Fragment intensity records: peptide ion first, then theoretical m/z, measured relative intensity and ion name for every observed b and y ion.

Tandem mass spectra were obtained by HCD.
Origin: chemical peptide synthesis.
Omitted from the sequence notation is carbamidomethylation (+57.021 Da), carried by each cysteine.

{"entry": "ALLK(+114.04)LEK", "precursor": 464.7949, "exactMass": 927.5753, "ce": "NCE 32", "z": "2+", "peakList": [[147.113, 15, "y1"], [185.128, 38, "b2"], [276.155, 10, "y2"], [298.213, 3, "b3"], [372.734, 13, "y5²⁺"], [389.239, 28, "y3"], [429.276, 8, "y6²⁺"], [540.350, 2, "b4"], [631.377, 58, "y4"], [653.434, 1, "b5"], [744.461, 100, "y5"], [782.477, 1, "b6"], [857.545, 8, "y6"]]}

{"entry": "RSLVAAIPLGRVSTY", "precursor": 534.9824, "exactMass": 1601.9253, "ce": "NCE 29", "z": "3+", "peakList": [[182.081, 6, "y1"], [264.169, 3, "b5²⁺"], [283.129, 3, "y2"], [299.687, 9, "b6²⁺"], [446.748, 100, "y8²⁺"], [456.293, 2, "b4"], [503.290, 1, "y9²⁺"], [527.330, 17, "b5"], [567.859, 1, "b11²⁺"], [598.367, 85, "b6"], [660.909, 3, "b13²⁺"], [682.352, 18, "y6"], [711.451, 46, "b7"], [795.436, 11, "y7"], [892.489, 58, "y8"]]}

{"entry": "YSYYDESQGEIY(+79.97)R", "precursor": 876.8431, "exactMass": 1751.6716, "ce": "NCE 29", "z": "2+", "peakList": [[175.119, 6, "y1"], [251.103, 27, "b2"], [414.166, 22, "b3"], [418.149, 24, "y2"], [531.233, 24, "y3"], [660.275, 6, "y4"], [670.264, 6, "y10²⁺"], [717.297, 63, "y5"], [845.355, 9, "y6"], [932.387, 81, "y7"], [1061.430, 33, "y8"], [1176.457, 100, "y9"], [1339.520, 53, "y10"], [1502.583, 9, "y11"]]}

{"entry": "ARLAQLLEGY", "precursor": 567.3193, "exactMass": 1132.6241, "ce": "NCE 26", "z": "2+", "peakList": [[182.081, 52, "y1"], [228.146, 2, "b2"], [239.103, 77, "y2"], [270.666, 2, "b5²⁺"], [327.208, 12, "b6²⁺"], [341.230, 1, "b3"], [368.145, 17, "y3"], [383.750, 13, "b7²⁺"], [412.267, 6, "b4"], [448.272, 10, "b8²⁺"], [476.782, 6, "b9²⁺"], [481.229, 8, "y4"], [540.325, 20, "b5"], [594.313, 4, "y5"], [653.409, 54, "b6"], [722.372, 1, "y6"], [766.493, 85, "b7"], [895.536, 100, "b8"], [952.557, 39, "b9"]]}

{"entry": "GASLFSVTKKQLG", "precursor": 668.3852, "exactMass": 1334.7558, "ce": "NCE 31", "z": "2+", "peakList": [[129.066, 10, "b2"], [189.123, 5, "y2"], [216.098, 73, "b3"], [317.182, 11, "y3"], [329.182, 36, "b4"], [430.764, 24, "y8²⁺"], [445.277, 31, "y4"], [476.250, 14, "b5"], [504.298, 56, "y9²⁺"], [560.840, 37, "y10²⁺"], [563.282, 6, "b6"], [573.372, 22, "y5"], [604.356, 55, "y11²⁺"], [630.869, 12, "b12²⁺"], [639.874, 7, "y12²⁺"], [674.420, 74, "y6"], [773.488, 34, "y7"], [860.520, 100, "y8"], [1007.588, 77, "y9"], [1019.588, 7, "b10"], [1120.672, 6, "y10"], [1207.704, 14, "y11"]]}

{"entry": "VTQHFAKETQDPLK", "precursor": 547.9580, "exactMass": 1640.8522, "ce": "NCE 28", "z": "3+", "peakList": [[147.113, 28, "y1"], [201.123, 22, "b2"], [260.197, 7, "y2"], [329.182, 1, "b3"], [357.250, 100, "y3"], [406.724, 3, "b7²⁺"], [466.241, 8, "b4"], [471.246, 11, "b8²⁺"], [472.277, 6, "y4"], [479.764, 7, "y8²⁺"], [515.282, 32, "y9²⁺"], [521.769, 6, "b9²⁺"], [585.799, 2, "b10²⁺"], [588.817, 20, "y10²⁺"], [600.335, 6, "y5"], [613.309, 9, "b5"], [643.312, 90, "b11²⁺"], [657.346, 65, "y11²⁺"], [684.346, 16, "b6"], [691.839, 7, "b12²⁺"], [701.383, 23, "y6"], [721.375, 39, "y12²⁺"], [748.381, 13, "b13²⁺"], [771.899, 100, "y13²⁺"], [812.441, 7, "b7"], [830.425, 19, "y7"], [1029.557, 7, "y9"], [1176.626, 6, "y10"], [1313.685, 1, "y11"]]}

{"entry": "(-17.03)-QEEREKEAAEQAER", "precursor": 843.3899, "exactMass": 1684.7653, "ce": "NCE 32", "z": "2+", "peakList": [[175.119, 100, "y1"], [241.082, 4, "b2"], [304.162, 7, "y2"], [370.124, 2, "b3"], [375.199, 13, "y3"], [503.257, 46, "y4"], [516.259, 4, "y9²⁺"], [526.226, 22, "b4"], [580.781, 3, "y10²⁺"], [592.265, 4, "b10²⁺"], [632.300, 11, "y5"], [655.268, 18, "b5"], [656.294, 10, "b11²⁺"], [658.831, 66, "y11²⁺"], [691.813, 5, "b12²⁺"], [703.337, 19, "y6"], [723.353, 98, "y12²⁺"], [756.334, 9, "b13²⁺"], [774.374, 57, "y7"], [783.363, 16, "b6"], [903.417, 29, "y8"], [912.406, 27, "b7"], [983.443, 8, "b8"], [1031.512, 26, "y9"], [1054.480, 10, "b9"], [1160.554, 18, "y10"], [1183.523, 28, "b10"], [1311.581, 9, "b11"], [1382.618, 3, "b12"], [1511.661, 37, "b13"]]}

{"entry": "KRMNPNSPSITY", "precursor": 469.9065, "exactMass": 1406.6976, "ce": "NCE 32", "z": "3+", "peakList": [[182.081, 100, "y1"], [283.129, 37, "y2"], [285.203, 1, "b2"], [371.195, 3, "b6²⁺"], [414.711, 15, "b7²⁺"], [463.237, 12, "b8²⁺"], [506.753, 36, "b9²⁺"], [530.287, 19, "b4"], [563.295, 12, "b10²⁺"], [613.819, 4, "b11²⁺"], [741.382, 14, "b6"], [828.414, 19, "b7"], [1012.499, 17, "b9"]]}

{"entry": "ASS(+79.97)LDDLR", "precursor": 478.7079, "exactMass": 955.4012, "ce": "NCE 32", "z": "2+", "peakList": [[159.076, 14, "b2"], [175.119, 18, "y1"], [288.203, 100, "y2"], [316.174, 1, "y5²⁺"], [326.075, 3, "b3"], [403.230, 26, "y3"], [518.257, 90, "y4"], [631.341, 32, "y5"], [798.339, 8, "y6"]]}

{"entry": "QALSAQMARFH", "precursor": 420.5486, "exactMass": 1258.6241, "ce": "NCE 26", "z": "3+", "peakList": [[156.077, 92, "y1"], [200.103, 16, "b2"], [303.145, 6, "y2"], [313.187, 3, "b3"], [331.166, 9, "y5²⁺"], [395.195, 20, "y6²⁺"], [400.219, 3, "b4"], [430.713, 48, "y7²⁺"], [459.246, 13, "y3"], [471.256, 4, "b5"], [474.229, 100, "y8²⁺"], [530.283, 51, "y4"], [530.771, 30, "y9²⁺"], [552.785, 3, "b10²⁺"], [566.290, 10, "y10²⁺"], [661.324, 61, "y5"], [789.382, 13, "y6"], [860.420, 6, "y7"]]}